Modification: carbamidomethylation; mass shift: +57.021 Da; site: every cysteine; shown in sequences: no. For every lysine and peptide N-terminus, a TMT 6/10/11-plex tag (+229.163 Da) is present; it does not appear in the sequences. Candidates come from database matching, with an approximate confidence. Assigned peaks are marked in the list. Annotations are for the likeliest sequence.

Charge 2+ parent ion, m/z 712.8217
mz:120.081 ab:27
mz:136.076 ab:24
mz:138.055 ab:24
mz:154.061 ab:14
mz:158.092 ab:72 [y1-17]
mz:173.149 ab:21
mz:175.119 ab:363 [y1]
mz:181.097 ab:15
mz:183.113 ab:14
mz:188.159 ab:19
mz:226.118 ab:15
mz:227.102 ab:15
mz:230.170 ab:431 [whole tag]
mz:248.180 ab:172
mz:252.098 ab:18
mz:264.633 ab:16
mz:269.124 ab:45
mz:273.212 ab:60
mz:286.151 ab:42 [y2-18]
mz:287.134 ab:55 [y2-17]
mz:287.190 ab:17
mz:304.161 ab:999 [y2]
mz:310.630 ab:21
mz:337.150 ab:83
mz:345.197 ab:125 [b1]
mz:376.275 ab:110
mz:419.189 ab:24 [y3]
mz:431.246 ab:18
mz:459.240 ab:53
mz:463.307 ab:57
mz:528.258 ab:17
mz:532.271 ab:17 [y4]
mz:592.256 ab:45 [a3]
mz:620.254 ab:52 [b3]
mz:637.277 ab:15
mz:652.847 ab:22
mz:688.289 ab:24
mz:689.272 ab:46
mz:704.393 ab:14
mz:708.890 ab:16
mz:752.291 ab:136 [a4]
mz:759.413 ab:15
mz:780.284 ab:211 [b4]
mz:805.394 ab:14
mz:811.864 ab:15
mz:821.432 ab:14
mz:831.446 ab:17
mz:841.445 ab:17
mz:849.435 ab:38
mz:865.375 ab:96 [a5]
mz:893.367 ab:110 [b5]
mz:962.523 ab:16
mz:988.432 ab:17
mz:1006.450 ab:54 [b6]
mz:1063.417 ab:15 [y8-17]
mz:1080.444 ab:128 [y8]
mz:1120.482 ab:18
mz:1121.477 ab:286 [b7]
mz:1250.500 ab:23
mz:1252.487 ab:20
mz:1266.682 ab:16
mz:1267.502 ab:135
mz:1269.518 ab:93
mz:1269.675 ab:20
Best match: DN[Deamidated]CCILDER
Match confidence: secure, 99%
Also possible: none close
PTMs: deamidation on N2 | Calculated monoisotopic mass: 1423.6275 Da | Mass error: +1.0 ppm | Source protein: Fibrinogen gamma chain (FGG, P02679) | Location: 32-40 | Precursor neutral mass: 1423.629 Da | Residues whose order the peaks leave open: N2-C3

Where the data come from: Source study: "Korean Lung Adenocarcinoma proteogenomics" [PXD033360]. The sample derives from Homo sapiens. Conditions of this sample: material: lung tissue; clinical group: never-smoker lung adenocarcinoma without EGFR or ALK alteration; extract: tryptic peptides, high-pH reversed-phase fraction, global proteome; fraction: 20. Digestion: trypsin. Tandem mass spectra were obtained on Q Exactive by means of HCD fragmentation.